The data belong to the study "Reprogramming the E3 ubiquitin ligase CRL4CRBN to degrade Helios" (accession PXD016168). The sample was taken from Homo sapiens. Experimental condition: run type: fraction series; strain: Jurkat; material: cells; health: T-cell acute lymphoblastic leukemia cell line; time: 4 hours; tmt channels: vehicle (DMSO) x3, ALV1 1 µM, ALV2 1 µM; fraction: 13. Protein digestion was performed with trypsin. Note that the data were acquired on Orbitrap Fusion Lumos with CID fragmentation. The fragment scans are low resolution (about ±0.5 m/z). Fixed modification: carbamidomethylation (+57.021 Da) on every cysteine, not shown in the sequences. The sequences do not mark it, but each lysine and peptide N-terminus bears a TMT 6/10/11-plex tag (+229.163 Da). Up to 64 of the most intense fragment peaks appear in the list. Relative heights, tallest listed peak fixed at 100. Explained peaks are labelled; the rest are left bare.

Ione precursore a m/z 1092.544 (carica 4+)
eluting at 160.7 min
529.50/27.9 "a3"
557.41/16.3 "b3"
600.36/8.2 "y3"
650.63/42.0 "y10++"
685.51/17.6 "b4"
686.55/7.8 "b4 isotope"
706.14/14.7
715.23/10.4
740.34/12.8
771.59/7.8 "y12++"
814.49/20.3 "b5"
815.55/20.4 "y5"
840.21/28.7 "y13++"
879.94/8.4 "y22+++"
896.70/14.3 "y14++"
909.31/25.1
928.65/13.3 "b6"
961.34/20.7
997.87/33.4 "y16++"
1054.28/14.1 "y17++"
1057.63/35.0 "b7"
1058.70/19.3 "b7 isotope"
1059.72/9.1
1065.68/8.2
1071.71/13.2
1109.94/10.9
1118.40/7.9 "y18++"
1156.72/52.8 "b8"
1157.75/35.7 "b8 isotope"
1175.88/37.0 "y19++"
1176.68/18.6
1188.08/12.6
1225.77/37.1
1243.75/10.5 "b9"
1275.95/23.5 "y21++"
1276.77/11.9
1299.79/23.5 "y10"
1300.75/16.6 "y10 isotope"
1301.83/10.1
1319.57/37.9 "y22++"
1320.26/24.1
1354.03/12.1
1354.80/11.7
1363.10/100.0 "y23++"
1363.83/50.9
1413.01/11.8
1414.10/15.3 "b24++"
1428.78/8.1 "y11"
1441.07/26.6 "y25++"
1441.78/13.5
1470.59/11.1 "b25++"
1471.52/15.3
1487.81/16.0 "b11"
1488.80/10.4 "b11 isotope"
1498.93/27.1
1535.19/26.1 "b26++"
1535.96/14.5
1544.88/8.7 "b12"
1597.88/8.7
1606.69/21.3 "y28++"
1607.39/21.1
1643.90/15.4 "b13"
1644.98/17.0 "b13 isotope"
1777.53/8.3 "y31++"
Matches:
1. ITIQENEVSEDGVSSTVDQLSDIHIEPGTNDSQHSK - firm
PTMs: only the fixed ones | Elemental formula: C177[13C]8H298N48[15N]2O71 | Theoretical neutral mass: 4366.1454 Da | Intensity explained: 67% | Bond coverage: 23 of 35 | From protein: Serine/threonine-protein kinase Nek1 (NEK1, Q96PY6) | Protein positions: 939-974 | Stretches of unproven order: I1-I3, E10-D11, T16-V17, S21-D22, P27-D31, S32-Q33, H34-K36